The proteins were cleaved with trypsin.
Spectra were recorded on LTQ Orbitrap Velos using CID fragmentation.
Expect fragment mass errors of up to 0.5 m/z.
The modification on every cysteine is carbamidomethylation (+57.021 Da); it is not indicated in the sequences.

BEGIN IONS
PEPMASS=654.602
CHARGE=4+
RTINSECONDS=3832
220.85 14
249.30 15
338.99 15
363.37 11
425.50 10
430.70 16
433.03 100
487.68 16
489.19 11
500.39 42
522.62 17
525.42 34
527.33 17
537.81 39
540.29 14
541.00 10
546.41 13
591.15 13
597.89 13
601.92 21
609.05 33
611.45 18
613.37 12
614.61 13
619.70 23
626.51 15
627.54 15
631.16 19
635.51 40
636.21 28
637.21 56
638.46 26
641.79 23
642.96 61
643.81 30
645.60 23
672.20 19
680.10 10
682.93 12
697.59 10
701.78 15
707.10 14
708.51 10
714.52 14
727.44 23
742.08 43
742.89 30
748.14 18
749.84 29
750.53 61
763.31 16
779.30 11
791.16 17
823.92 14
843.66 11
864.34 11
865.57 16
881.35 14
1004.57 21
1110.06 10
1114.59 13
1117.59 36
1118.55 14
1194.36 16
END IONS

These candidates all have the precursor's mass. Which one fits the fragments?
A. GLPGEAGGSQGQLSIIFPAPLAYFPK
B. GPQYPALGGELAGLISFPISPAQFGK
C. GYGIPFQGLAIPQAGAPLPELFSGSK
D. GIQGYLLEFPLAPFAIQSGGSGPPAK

Select C (GYGIPFQGLAIPQAGAPLPELFSGSK). Matched b and y ions per candidate: 2 for A, 4 for B, 15 for C and 4 for D.

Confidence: 99%
Peak annotations: y5 at 525.42, y8 at 864.34, y8++ at 433.03, y10++ at 537.81, y12++ at 601.92, y13++ at 637.21, y14++ at 701.78, b6 at 635.51, b10 at 1004.57, b11 at 1117.59, b13++ at 672.20, b11 13C at 1118.55